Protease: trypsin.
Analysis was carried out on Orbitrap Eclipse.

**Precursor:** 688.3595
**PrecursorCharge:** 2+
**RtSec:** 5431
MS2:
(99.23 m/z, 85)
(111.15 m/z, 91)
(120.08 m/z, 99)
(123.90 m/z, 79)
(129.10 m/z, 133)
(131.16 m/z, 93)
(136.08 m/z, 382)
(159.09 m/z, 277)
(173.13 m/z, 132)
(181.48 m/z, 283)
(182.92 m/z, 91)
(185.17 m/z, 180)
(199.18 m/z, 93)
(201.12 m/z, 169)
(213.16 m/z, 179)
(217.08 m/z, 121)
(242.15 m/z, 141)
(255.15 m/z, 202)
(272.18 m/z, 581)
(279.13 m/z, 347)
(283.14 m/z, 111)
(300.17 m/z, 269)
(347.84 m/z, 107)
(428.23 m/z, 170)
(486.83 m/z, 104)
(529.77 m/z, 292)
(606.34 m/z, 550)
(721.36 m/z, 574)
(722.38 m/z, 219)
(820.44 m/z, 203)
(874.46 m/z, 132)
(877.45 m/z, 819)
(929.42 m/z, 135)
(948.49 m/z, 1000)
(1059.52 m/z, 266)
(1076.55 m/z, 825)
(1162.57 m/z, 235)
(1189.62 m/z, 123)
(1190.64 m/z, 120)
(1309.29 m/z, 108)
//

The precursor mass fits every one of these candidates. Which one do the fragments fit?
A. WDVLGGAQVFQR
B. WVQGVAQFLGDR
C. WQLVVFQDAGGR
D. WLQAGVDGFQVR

Choice D (WLQAGVDGFQVR). Matched b and y ions per candidate: 1 for A, 1 for B, 3 for C and 8 for D.

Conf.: 0.99
Labelled peaks: 120.08 imm F; 159.09 imm W; 242.15 int. LQ; 272.18 a2; 300.17 b2; 428.23 b3; 529.77 y10-H2O++; 606.34 y5; 721.36 y6; 820.44 y7; 877.45 y8; 948.49 y9; 1059.52 y10-NH3; 1076.55 y10